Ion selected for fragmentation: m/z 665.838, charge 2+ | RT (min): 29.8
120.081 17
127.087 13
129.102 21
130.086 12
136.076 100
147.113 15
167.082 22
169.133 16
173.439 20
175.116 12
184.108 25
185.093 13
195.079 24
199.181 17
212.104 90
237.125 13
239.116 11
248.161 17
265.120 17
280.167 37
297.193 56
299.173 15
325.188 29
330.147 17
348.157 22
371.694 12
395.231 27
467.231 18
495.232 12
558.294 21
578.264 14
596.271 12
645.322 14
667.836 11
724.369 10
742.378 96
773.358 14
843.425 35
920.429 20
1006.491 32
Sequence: [+26.0157]-QGIYTPSYFTK
How sure: 0.90
Competing matches: nothing close
Monoisotopic mass: 1329.6605 Da
Bond coverage: 9 of 10
Source protein: Glucose-1-phosphate adenylyltransferase (glgC, Q8RF63)
Fragment matches:
120.081,imm F
127.087,a1
129.102,y1-H2O
130.086,y1-NH3
136.076,imm Y
147.113,y1
167.082,int(PS-H2O)
184.108,a2
185.093,int(PS)
195.079,b2-NH3
212.104,b2
237.125,int(YT-CO)
248.161,y2
265.120,int(YT)
297.193,a3
325.188,b3
330.147,int(PSY-H2O)
348.157,int(PSY)
371.694,y6^2
395.231,y3
495.232,y8-NH3^2
558.294,y4
596.271,int(PSYFT)
645.322,y5
724.369,y6-H2O
742.378,y6
843.425,y7
1006.491,y8

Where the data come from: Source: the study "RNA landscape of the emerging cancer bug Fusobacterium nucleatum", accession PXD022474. Sample organism: Fusobacterium nucleatum subsp. nucleatum ATCC 23726. Protease for the digest: trypsin. Measured on Orbitrap Fusion (HCD).